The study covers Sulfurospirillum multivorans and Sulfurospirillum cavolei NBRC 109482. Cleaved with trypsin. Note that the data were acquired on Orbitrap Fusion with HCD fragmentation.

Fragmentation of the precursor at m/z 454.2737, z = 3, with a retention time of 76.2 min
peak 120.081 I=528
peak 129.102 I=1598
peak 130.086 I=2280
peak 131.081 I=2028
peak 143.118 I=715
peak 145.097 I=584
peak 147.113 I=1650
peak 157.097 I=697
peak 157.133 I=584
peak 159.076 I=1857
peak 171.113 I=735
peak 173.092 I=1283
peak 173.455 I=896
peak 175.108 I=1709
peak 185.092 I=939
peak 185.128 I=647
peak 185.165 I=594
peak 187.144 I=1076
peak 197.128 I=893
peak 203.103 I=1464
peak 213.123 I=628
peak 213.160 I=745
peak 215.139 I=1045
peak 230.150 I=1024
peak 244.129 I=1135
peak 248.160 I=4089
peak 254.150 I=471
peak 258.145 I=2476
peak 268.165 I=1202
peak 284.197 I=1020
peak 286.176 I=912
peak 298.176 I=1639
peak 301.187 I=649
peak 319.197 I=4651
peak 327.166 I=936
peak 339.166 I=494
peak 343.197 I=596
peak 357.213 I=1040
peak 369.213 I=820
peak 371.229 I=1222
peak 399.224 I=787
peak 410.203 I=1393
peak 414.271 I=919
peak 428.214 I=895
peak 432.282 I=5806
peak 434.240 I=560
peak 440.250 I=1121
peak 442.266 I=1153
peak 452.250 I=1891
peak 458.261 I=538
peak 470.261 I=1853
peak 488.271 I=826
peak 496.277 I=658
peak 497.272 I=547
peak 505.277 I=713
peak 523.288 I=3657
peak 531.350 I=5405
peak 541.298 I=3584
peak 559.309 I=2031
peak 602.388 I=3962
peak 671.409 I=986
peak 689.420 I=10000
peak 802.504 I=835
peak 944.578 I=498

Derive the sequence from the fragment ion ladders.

The precursor appears at m/z 454.2737 with charge 3+; its neutral mass is 1359.799 Da.

Take water plus a proton (19.018) as the start and read the y series from the C-terminus:
y1 147.113: +128.095 = K
y2 248.160: +101.047 = T
y3 319.197: +71.037 = A
y4 432.282: +113.085 = L/I
y5 531.350: +99.068 = V
y6 602.388: +71.038 = A
y7 689.420: +87.032 = S
y8 802.504: +113.084 = L/I
y10 944.578: +142.074 = maybe A + A
What is left from the last y ion to MH+: 416.23 = an unassigned stretch

The b series is read from the N-terminus and starts from a proton (1.007):
b2 203.103: +202.096 = possibly A + M, or T + T (order not shown)
b ion 488.271: +285.168 = an unassigned stretch
b ion 559.309: +71.038 = A

b 203.103 plus y 944.578 differs from the neutral mass plus two protons by 214.13 = possibly L/I + T (order not shown)
b 488.271 plus y 944.578 differs from the neutral mass plus two protons by 71.04 = A

What the steps support is [202.096 Da][214.13 Da]AALSAVLATK; they leave the rest open. I and L are not distinguished.

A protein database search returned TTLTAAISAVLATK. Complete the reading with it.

202.096: TT, 202.095 by calculation
214.13: LT, 214.132 by calculation
Peptide mass: 1359.797 Da (calculated).

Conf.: firm, 99%
Ion assignments: 147.11 y1, 248.16 y2, 319.20 y3, 432.28 y4, 531.35 y5, 602.39 y6, 689.42 y7, 802.50 y8, 944.58 y10, 203.10 b2, 488.27 b5, 559.31 b6, 129.10 y1-H2O, 130.09 y1-NH3, 230.15 y2-H2O, 301.19 y3-H2O, 414.27 y4-H2O, 671.41 y7-H2O, 185.09 b2-H2O, 298.18 b3-H2O, 399.22 b4-H2O, 470.26 b5-H2O, 541.30 b6-H2O, 175.11 a2, 131.08 int. SA-CO, 143.12 int. AV-CO, 145.10 int. TA-CO, 157.13 int. AI-CO, 159.08 int. SA, 171.11 int. AV, 173.09 int. TA, 185.13 int. AI, 185.17 int. VL-CO, 187.14 int. TL-CO, 197.13 int. TL-H2O, 213.16 int. VL, 215.14 int. TL, 244.13 int. TAA, 258.15 int. SAV, 268.17 int. LTA-H2O, 284.20 int. AVL, 286.18 int. LTA, 343.20 int. AAIS, 357.21 int. LTAA, 371.23 int. ISAV